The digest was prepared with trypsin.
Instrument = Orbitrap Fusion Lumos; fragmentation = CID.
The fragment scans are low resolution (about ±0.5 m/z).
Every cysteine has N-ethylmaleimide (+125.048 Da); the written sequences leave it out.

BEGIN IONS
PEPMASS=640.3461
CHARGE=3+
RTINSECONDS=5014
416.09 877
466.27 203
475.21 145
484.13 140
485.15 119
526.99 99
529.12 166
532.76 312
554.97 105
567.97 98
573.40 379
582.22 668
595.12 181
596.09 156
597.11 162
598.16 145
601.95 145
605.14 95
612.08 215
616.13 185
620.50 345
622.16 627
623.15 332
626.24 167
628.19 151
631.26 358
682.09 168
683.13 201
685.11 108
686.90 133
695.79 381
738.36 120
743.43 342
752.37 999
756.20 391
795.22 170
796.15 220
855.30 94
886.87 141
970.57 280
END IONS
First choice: ELHIQQSIDVLNIPGDK
Est. probability: 0.90
PTMs: none | Elemental formula: C84H139N23O28 | Calculated mass: 1918.0160 Da | Matched intensity: 55% | Neutral mass: 1918.016 Da | Stretches of unproven order: E1-I8, L11-N12, P14-K17
Annotation: 416.09: y4 | 529.12: y5 | 756.20: y7 | 855.30: y8 | 970.57: y9 | 532.76: b9++ | 582.22: b10++ | 695.79: b12++ | 752.37: b13++ | 626.24: y6-NH3 | 738.36: y7-H2O | 466.27: b8-H2O++ | 573.40: b10-H2O++ | 686.90: b12-H2O++ | 743.43: b13-H2O++ | 475.21: b8++ or b4-H2O